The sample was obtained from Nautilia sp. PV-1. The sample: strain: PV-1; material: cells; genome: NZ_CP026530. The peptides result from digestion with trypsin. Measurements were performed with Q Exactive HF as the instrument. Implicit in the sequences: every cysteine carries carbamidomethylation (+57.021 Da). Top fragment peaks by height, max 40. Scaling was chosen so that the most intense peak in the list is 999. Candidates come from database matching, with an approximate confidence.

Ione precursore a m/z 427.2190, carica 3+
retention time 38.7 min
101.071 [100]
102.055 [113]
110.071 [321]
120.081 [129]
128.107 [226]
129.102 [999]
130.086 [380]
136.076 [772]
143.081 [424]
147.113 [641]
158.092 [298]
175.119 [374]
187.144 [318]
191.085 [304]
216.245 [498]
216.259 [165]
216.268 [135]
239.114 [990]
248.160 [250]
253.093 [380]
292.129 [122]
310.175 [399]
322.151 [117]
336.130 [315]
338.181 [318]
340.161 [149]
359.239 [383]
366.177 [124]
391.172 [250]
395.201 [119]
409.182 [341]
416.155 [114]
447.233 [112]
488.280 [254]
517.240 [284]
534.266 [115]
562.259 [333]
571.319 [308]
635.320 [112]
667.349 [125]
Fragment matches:
m/z 147.113: y(1)+ +K
m/z 310.175: y(2)+ +Y
m/z 447.233: y(3)+ +H
m/z 562.259: y(4)+ +D
m/z 534.266: b(4)+
m/z 129.102: y(1)-H2O+
m/z 130.086: y(1)-NH3+
m/z 517.240: b(4)-NH3+
m/z 366.177: internal LDH
m/z 416.155: internal DHY
m/z 101.071: imm(Q)
m/z 110.071: imm(H)
m/z 136.076: imm(Y)
Shortlist:
1. KYQNALDHYK	confident
Monoisotopic mass: 1278.6357 Da
Explained intensity: 38%
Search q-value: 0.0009
Source protein: TPR domain protein (NAMH_0706, B9L909)
Neutral mass: 1278.635 Da
Order not shown by the fragments: K1-N4, A5-L6